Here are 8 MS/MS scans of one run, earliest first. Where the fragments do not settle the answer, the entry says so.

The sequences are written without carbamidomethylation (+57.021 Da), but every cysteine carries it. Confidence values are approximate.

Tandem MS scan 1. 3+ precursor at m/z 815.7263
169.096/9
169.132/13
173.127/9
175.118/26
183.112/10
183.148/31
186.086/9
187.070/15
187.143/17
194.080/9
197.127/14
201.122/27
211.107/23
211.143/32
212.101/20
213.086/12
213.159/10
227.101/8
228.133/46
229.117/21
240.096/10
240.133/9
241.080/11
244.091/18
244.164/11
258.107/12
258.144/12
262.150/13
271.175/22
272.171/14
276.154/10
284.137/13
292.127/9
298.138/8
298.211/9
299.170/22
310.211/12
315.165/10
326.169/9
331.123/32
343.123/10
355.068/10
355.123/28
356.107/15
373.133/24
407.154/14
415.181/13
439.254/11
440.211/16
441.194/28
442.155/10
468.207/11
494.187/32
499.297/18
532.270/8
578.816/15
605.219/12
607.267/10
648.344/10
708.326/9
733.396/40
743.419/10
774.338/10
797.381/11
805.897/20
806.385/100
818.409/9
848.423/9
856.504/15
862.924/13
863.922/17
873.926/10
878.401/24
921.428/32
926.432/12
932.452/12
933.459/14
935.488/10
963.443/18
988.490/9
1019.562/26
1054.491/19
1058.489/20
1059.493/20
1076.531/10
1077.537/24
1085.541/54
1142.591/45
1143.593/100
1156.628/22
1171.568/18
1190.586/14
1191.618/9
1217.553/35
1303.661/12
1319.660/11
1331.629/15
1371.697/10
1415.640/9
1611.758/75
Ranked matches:
#1 VQSDQYIPVEDIHGEMSQLEK	0.90
Source protein: MICAL-like 1a (micall1a, A0A671XRK6)
Annotation:
* 276.154 = y2
* 921.428 = y8
* 1058.489 = y9
* 1171.568 = y10
* 1415.640 = y12
* 708.326 = y12++
* 1611.758 = y14
* 806.385 = y14++
* 862.924 = y15++
* 228.133 = b2
* 315.165 = b3
* 258.144 = y2-H2O
* 797.381 = y14-H2O++
* 211.107 = b2-NH3
* 298.138 = b3-NH3
* 310.211 = int IPV
* 326.169 = int PVE
* 331.123 = int QSD
* 407.154 = int DQY
* 439.254 = int IPVE
* 441.194 = int PVED
* 494.187 = int SDQY
* 1059.493 = y9 M+1
Looks chimeric with: QEDIPINGWAIESR, 2+, precursor 814.41. Ions: y1 175.118, b2 258.107, y2 262.150, b3 373.133, y7 818.409, y8 932.452, y10 1142.591

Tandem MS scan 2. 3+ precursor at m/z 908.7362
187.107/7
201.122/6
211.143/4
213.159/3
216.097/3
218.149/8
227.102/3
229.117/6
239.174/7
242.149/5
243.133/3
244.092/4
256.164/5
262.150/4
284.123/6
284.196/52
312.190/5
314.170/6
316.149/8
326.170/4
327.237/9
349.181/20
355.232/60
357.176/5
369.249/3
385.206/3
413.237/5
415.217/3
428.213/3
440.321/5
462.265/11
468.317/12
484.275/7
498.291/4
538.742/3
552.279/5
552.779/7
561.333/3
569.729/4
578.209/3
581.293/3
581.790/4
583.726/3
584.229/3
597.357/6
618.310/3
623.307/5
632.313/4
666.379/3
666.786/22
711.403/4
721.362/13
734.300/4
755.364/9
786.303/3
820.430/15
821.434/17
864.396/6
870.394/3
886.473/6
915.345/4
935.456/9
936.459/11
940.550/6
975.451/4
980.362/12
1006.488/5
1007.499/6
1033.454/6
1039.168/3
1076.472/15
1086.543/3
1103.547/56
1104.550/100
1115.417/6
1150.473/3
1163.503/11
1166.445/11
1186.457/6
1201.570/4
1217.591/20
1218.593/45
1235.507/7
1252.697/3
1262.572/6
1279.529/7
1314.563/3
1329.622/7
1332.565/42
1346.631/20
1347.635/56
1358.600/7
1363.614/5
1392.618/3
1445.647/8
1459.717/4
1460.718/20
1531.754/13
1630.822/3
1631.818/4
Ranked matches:
#1 MDKEETMDWILPSDYDHAEAEAK	0.99
Source protein: Calumenin a (CALU, A0A671UDV4)
Annotation:
* 218.149 = y2
* 618.310 = y6
* 755.364 = y7
* 870.394 = y8
* 1033.454 = y9
* 1235.507 = y11
* 1332.565 = y12
* 666.786 = y12++
* 1445.647 = y13
* 734.300 = b6
* 980.362 = b8
* 1166.445 = b9
* 583.726 = b9++
* 1279.529 = b10
* 1392.618 = b11
* 201.122 = y2-NH3
* 1314.563 = y12-H2O
* 864.396 = y15-NH3++
* 244.092 = b4-NH3++
* 584.229 = b9++ M+1
Looks chimeric with: AIVAIENPADVCVISSR, 2+, precursor 907.48. Ions: y2 262.150, b3 284.196, y3 349.181, b4 355.232, y4 462.265, b5 468.317, y5 561.333, b6 597.357, b7 711.403, y6 721.362, y7 820.430, y8 935.456, y9 1006.488, y10 1103.547, y11 1217.591, y12 1346.631, y13 1459.717

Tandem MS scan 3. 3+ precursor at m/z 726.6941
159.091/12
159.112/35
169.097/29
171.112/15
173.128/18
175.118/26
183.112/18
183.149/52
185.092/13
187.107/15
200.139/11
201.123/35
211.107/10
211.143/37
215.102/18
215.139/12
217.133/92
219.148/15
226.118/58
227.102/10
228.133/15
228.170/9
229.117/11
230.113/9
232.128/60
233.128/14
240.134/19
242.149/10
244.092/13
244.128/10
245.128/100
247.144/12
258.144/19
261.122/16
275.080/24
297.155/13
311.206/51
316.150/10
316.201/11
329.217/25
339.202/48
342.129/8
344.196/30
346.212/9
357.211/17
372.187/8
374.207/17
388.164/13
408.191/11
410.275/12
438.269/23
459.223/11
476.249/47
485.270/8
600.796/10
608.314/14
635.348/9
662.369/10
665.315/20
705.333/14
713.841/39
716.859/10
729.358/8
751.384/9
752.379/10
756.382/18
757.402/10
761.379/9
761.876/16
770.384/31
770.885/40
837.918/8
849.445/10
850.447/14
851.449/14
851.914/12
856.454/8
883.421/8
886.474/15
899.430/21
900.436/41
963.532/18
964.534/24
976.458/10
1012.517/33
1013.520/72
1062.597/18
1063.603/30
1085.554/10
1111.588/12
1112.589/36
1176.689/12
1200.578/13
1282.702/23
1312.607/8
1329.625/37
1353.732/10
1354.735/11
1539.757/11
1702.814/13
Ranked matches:
#1 LSGVQENKTQDEPLYPFVN	0.99
Source protein: Cystatin-B (LOC115570103, A0A671W695)
Annotation:
* 232.128 = y2
* 476.249 = y4
* 849.445 = y7
* 201.123 = b2
* 258.144 = b3
* 357.211 = b4
* 485.270 = b5
* 856.454 = b8
* 1085.554 = b10
* 1200.578 = b11
* 600.796 = b11++
* 1329.625 = b12
* 665.315 = b12++
* 713.841 = b13++
* 1539.757 = b14
* 770.384 = b14++
* 1702.814 = b15
* 851.914 = b15++
* 900.436 = b16++
* 215.102 = y2-NH3
* 459.223 = y4-NH3
* 716.859 = y12-H2O++
* 183.112 = b2-H2O
* 240.134 = b3-H2O
* 339.202 = b4-H2O
* 1312.607 = b12-NH3
* 705.333 = b13-NH3++
* 761.379 = b14-H2O++
* 761.876 = b14-NH3++
* 173.128 = a2
* 329.217 = a4
* 226.118 = int SGV-H2O
* 244.128 = int SGV
* 342.129 = int DEP
* 344.196 = int PFV
* 372.187 = int ENK
* 374.207 = int PLY
* 408.191 = int YPF
* 770.885 = b14++ M+1

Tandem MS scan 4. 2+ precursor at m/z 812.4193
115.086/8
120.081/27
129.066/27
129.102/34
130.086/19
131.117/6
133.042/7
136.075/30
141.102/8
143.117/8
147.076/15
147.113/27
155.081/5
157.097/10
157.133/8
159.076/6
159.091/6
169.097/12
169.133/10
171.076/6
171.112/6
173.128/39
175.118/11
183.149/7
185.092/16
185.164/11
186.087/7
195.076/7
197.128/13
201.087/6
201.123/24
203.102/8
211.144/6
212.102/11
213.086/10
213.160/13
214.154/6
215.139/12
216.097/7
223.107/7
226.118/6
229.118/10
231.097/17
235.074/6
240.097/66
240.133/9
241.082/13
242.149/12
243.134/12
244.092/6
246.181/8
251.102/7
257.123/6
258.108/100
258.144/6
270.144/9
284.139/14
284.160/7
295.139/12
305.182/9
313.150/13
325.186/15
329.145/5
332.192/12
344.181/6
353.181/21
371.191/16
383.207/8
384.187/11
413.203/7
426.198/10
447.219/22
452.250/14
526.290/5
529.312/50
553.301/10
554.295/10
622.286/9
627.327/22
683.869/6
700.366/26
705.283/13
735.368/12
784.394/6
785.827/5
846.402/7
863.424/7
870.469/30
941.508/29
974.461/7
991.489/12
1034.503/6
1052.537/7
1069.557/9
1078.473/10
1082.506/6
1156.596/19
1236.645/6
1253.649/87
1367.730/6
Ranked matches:
#1 EQLPSQAGIFTFGTK	0.99
Source protein: E3 SUMO-protein ligase RanBP2 (RANBP2, A0A671X3V7)
Annotation:
* 147.113 = y1
* 305.182 = y3
* 452.250 = y4
* 553.301 = y5
* 700.366 = y6
* 870.469 = y8
* 941.508 = y9
* 1069.557 = y10
* 1156.596 = y11
* 1253.649 = y12
* 627.327 = y12++
* 683.869 = y13++
* 258.108 = b2
* 371.191 = b3
* 129.102 = y1-H2O
* 130.086 = y1-NH3
* 1052.537 = y10-NH3
* 240.097 = b2-H2O
* 241.082 = b2-NH3
* 353.181 = b3-H2O
* 242.149 = int AGI
* 257.123 = int QAG
* 295.139 = int PSQ-H2O
* 313.150 = int PSQ
* 384.187 = int PSQA
* 554.295 = int PSQAGI
* 120.081 = immonium F

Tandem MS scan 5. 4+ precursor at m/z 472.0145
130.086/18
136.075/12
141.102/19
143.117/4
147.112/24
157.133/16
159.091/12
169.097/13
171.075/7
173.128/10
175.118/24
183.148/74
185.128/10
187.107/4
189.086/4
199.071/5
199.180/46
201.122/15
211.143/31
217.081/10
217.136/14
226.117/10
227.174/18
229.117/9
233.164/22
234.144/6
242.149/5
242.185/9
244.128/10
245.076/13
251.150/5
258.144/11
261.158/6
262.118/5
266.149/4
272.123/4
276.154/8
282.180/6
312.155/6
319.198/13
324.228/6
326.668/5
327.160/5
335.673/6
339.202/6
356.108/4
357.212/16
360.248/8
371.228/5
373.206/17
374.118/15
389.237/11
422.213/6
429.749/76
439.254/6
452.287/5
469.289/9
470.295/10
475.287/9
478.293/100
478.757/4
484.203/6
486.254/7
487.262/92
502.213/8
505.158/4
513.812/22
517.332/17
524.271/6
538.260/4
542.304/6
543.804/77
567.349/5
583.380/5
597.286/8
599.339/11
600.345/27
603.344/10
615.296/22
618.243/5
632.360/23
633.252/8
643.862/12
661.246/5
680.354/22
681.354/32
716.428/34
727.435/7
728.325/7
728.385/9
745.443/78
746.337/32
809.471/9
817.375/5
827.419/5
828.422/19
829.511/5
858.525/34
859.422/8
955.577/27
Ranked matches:
#1 LKDEEMLAPILDKLEK	0.99
Source protein: Obg-like ATPase 1 (LOC115597645, A0A671YQK5)
Annotation:
* 147.112 = y1
* 276.154 = y2
* 389.237 = y3
* 517.332 = y4
* 632.360 = y5
* 745.443 = y6
* 858.525 = y7
* 955.577 = y8
* 478.293 = y8++
* 319.198 = y8+++
* 513.812 = y9++
* 242.185 = b2
* 357.212 = b3
* 486.254 = b4
* 615.296 = b5
* 746.337 = b6
* 859.422 = b7
* 130.086 = y1-NH3
* 258.144 = y2-H2O
* 371.228 = y3-H2O
* 727.435 = y6-H2O
* 469.289 = y8-H2O++
* 339.202 = b3-H2O
* 597.286 = b5-H2O
* 728.325 = b6-H2O
* 282.180 = int LAP
* 324.228 = int PIL
* 356.108 = int DEE-H2O
* 374.118 = int DEE
* 439.254 = int PILD
* 470.295 = int ILDK
* 502.213 = int KDEE
* 505.158 = int DEEM
* 567.349 = int PILDK

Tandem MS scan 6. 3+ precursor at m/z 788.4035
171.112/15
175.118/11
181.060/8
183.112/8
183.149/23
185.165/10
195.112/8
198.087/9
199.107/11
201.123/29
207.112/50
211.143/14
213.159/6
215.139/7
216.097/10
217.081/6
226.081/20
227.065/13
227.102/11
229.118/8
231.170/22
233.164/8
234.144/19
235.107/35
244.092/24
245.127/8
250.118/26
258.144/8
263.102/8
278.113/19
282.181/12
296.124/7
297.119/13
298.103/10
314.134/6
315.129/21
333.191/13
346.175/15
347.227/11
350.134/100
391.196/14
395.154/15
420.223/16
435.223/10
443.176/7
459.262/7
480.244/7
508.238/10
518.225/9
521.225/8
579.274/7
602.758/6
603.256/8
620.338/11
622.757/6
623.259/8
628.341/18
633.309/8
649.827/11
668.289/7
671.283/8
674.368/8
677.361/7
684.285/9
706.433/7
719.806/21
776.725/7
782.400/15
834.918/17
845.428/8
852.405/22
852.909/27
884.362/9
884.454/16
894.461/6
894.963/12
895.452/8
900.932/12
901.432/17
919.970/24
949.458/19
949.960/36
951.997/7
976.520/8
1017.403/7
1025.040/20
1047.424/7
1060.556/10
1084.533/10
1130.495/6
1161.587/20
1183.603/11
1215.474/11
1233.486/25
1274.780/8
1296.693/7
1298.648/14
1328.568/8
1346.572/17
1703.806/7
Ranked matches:
#1 QDAPLAVLEQHGDQLQSLSWK	0.99
Source protein: Coronin (CORO7, A0A671Y994)
Annotation:
* 333.191 = y2
* 420.223 = y3
* 620.338 = y5
* 1161.587 = y10
* 1298.648 = y11
* 649.827 = y11++
* 834.918 = y14++
* 884.454 = y15++
* 919.970 = y16++
* 976.520 = y17++
* 1025.040 = y18++
* 1060.556 = y19++
* 244.092 = b2
* 315.129 = b3
* 226.081 = b2-H2O
* 227.065 = b2-NH3
* 297.119 = b3-H2O
* 298.103 = b3-NH3
* 395.154 = b4-NH3
* 508.238 = b5-NH3
* 579.274 = b6-NH3
* 677.361 = b7-H2O
* 216.097 = a2
* 782.400 = parent-H2O+++
* 282.181 = int APL

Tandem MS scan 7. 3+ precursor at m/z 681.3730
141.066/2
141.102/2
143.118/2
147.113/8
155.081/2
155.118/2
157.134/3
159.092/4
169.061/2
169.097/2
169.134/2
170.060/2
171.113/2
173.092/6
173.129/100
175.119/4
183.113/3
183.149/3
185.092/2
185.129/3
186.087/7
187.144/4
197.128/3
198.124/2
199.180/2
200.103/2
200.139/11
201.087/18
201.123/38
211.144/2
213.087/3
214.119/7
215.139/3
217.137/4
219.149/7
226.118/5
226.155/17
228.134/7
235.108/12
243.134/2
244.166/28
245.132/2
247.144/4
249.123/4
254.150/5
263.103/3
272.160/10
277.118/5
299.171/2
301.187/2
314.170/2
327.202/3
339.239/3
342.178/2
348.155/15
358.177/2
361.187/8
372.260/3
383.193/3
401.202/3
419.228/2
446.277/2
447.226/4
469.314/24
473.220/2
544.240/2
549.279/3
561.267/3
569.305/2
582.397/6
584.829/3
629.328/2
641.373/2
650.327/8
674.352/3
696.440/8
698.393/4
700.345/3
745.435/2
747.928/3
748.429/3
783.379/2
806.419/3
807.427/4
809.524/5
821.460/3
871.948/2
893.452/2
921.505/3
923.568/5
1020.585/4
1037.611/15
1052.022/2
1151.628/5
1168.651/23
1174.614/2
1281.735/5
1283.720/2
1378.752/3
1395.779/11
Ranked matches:
#1 SLAEFVNIMNNLNLPKPK	0.99
Source protein: Persulfide dioxygenase ETHE1, mitochondrial (ETHE1, A0A671Y3J4)
Annotation:
* 147.113 = y1
* 244.166 = y2
* 372.260 = y3
* 469.314 = y4
* 582.397 = y5
* 696.440 = y6
* 809.524 = y7
* 923.568 = y8
* 1037.611 = y9
* 1168.651 = y10
* 584.829 = y10++
* 1281.735 = y11
* 641.373 = y11++
* 1395.779 = y12
* 698.393 = y12++
* 747.928 = y13++
* 821.460 = y14++
* 921.505 = y16++
* 201.123 = b2
* 272.160 = b3
* 401.202 = b4
* 226.155 = y2-H2O
* 1020.585 = y9-NH3
* 1151.628 = y10-NH3
* 1378.752 = y12-NH3
* 183.113 = b2-H2O
* 254.150 = b3-H2O
* 383.193 = b4-H2O
* 629.328 = b6-H2O
* 173.129 = a2
* 157.134 = int LA-CO
* 173.092 = int AE-CO
* 183.149 = int LP-CO
* 185.129 = int LA
* 200.139 = int NI-CO
* 201.087 = int AE
* 211.144 = int LP
* 214.119 = int VN
* 217.137 = int IM-CO
* 219.149 = int FV-CO
* 228.134 = int NI
* 245.132 = int IM
* 247.144 = int FV
* 249.123 = int EF-CO
* 277.118 = int EF
* 314.170 = int LAE
* 327.202 = int VNI
* 339.239 = int LPK
* 342.178 = int NNL
* 348.155 = int AEF
* 361.187 = int FVN
* 447.226 = int AEFV
* 473.220 = int NIMN
* 748.429 = y13++ M+1

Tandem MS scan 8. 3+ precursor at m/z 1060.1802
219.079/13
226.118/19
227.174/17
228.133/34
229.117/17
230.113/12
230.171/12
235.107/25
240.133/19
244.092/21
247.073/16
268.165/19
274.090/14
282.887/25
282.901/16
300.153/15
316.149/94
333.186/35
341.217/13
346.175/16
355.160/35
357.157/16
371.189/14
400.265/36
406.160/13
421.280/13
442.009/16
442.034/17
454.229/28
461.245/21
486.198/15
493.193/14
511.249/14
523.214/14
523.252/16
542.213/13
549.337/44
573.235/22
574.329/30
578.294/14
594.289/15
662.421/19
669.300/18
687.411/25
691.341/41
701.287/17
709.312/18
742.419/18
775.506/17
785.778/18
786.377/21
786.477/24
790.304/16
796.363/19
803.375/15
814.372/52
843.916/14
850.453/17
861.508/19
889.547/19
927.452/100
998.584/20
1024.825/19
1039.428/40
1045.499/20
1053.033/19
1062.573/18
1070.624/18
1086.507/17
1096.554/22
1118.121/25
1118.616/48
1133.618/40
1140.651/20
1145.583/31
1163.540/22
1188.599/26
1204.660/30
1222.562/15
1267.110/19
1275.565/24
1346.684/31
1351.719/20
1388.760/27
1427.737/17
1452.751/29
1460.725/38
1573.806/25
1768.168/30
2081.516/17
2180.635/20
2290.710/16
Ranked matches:
#1 SLDMDGNGVVSFEEFVTFAAAMTM[Oxidation]VLPRK	0.50
#2 SLDMDGNGVVSFEEFVTFAAAM[Oxidation]TMVLPRK	0.40
Source protein: EF-hand domain-containing protein (A0A671W847)
Annotation for the first candidate:
* 400.265 = y3
* 1062.573 = y9
* 1133.618 = y10
* 1204.660 = y11
* 1351.719 = y12
* 1452.751 = y13
* 1145.583 = y20++
* 316.149 = b3
* 790.304 = b8
* 1222.562 = b12
* 742.419 = y6-NH3
* 998.584 = y9-CH4SO
* 1140.651 = y11-CH4SO

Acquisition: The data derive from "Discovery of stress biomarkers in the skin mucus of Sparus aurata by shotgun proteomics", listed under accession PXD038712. Sampled organism(s): Sparus aurata. Experimental condition: material: skin mucus; treatment: hypoxia. Enzyme used for proteolysis: trypsin. Instrument for these spectra: Q Exactive.